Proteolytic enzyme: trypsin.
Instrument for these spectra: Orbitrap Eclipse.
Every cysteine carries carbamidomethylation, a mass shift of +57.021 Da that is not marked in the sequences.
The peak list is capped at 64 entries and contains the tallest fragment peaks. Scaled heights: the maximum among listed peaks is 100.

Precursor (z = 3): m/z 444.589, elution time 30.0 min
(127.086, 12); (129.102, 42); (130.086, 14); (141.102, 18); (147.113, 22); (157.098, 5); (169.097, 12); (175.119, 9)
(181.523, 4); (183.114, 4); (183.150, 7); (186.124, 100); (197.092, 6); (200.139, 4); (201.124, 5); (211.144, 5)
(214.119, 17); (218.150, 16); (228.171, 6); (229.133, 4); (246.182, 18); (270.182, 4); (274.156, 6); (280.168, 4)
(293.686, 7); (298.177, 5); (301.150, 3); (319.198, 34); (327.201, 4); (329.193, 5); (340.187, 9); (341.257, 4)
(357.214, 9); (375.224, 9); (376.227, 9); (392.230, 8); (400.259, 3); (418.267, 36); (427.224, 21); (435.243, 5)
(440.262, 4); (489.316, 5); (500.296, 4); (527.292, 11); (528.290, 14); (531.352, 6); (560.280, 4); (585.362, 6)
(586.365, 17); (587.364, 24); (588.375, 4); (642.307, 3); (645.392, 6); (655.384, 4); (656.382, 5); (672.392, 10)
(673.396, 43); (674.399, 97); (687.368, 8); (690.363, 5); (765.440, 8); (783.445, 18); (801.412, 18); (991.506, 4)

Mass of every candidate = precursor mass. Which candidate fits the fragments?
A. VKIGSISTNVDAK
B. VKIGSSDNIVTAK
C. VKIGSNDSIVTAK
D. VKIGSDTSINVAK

B
b and y ions with a match: 6 for A, 11 for B, 9 for C and 5 for D.

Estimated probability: 99%
Ions assigned:
y1-H2O	129.10
y1-NH3	130.09
y1	147.11
y2-H2O	200.14
y2-NH3	201.12
b2-NH3	211.14
y2	218.15
b2	228.17
y3	319.20
NIV internal	327.20
b3	341.26
y4-H2O	400.26
y4	418.27
y5	531.35
y6	645.39
b7	687.37
b8	801.41
y10	991.51
Probably co-isolated: NVSPIEVK [z=2] - b2 214.12, y2 246.18, b3 301.15, y3 375.22, y5 585.36, y6 672.39